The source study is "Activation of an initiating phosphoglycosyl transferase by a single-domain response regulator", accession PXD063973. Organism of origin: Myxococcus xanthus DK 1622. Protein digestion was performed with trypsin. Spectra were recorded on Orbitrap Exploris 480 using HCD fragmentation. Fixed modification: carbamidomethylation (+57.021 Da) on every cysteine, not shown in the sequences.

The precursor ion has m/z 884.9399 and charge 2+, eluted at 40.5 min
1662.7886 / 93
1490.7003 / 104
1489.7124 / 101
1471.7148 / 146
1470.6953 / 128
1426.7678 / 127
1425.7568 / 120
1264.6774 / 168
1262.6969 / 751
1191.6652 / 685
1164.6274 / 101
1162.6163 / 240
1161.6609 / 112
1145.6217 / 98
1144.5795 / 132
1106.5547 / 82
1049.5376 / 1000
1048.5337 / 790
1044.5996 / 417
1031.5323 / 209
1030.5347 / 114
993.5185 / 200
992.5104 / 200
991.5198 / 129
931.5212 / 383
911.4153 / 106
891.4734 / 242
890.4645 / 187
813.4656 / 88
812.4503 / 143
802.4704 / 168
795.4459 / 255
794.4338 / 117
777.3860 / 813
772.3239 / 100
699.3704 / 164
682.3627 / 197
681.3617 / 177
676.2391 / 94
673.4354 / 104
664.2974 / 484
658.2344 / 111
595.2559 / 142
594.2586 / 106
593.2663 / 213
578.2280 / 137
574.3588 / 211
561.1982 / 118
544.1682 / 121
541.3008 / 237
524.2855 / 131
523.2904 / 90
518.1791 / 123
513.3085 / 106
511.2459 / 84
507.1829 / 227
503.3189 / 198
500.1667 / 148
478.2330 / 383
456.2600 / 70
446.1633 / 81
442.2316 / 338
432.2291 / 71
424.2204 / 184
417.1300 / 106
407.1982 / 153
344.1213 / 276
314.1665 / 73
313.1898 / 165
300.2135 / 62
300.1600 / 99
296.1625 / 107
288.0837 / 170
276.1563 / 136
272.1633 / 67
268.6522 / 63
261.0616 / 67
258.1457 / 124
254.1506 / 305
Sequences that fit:
1. DNNYAFLEEVAGSIVK 0.99
Formula: C79H121N19O27 | Calculated monoisotopic mass: 1767.8679 Da | Protein: HAMP domain protein (MXAN_4562, Q1D3P3) | Residues: 146-161 | Protein's organism: Myxococcus xanthus
Labelled peaks:
- y12, 1262.6969
- y11, 1191.6652
- y10, 1044.5996
- y9, 931.5212
- b3, 344.1213
- b4, 507.1829
- y6, 574.3588
- y5, 503.3189
- y8, 802.4704
- b5, 578.2280
- y13 iso1, 1426.7678
- int GSI, 258.1457
- y13, 1425.7568
- b5-NH3, 561.1982
- y7, 673.4354